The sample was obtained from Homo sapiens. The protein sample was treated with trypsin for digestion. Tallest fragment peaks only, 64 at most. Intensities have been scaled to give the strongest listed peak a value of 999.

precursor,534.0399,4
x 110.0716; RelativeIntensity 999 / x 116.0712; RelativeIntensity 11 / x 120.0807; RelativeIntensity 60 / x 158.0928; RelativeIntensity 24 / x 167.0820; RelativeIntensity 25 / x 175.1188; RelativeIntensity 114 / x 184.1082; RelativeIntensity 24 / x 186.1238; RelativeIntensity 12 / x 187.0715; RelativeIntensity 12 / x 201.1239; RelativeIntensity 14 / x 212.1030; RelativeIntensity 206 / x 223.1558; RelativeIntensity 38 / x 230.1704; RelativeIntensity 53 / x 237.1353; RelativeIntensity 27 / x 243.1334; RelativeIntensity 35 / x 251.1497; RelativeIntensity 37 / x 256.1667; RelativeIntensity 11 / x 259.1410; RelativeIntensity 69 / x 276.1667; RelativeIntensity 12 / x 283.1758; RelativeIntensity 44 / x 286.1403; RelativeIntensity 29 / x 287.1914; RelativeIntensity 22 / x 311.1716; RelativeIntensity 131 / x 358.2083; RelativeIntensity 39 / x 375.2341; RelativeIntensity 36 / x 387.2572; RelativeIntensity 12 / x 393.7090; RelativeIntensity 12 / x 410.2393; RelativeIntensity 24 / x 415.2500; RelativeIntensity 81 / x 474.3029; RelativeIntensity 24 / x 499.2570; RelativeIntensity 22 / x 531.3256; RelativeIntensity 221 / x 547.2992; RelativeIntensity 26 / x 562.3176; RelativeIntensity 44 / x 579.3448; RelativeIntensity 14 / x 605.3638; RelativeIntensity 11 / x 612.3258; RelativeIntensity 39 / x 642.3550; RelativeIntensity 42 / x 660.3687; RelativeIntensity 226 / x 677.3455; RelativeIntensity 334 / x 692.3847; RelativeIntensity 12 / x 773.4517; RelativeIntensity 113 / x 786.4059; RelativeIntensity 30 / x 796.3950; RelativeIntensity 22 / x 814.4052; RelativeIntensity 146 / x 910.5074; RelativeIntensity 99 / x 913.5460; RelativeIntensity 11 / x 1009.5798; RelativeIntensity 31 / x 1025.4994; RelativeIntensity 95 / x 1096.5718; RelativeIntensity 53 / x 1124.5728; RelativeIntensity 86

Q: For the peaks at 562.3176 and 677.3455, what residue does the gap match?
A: For a gap of 115.0279, the match is aspartate (D), with residue mass 115.0269.

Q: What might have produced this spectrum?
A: (tmt)-GQFDHPNVVHLEGVVTR [confident]

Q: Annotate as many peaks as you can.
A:
110.07,immonium H
120.08,immonium F
158.09,y1-NH3
175.12,y1
184.11,internal PN-CO
187.07,internal EG
201.12,internal VT
212.10,internal PN
223.16,internal HL-CO
230.17,tag ion
237.14,internal VH
243.13,internal LE
251.15,internal HL
256.17,internal GVV
259.14,y2-NH3
276.17,y2
286.14,internal EGV
287.19,b1
311.17,internal PNV
358.21,y3-NH3
375.23,y3
387.26,a2
410.24,internal PNVV
415.25,b2
474.30,y4
531.33,y5
547.30,internal PNVVH
562.32,b3
612.33,b9^2
642.36,y6-H2O
660.37,y6
677.35,b4
773.45,y7
786.41,a5
796.40,b5-H2O
814.41,b5
910.51,y8
1009.58,y9
1025.50,b7
1096.57,a8
1124.57,b8

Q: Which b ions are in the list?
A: b1, b2, b3, b4, b5, b7, b8 and b9.

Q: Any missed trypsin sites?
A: No site was missed.

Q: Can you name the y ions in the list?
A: y1, y2, y3, y4, y5, y6, y7, y8 and y9.

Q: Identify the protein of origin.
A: Ephrin type-A receptor 7 (EPHA7, Q15375), residues 687 to 703.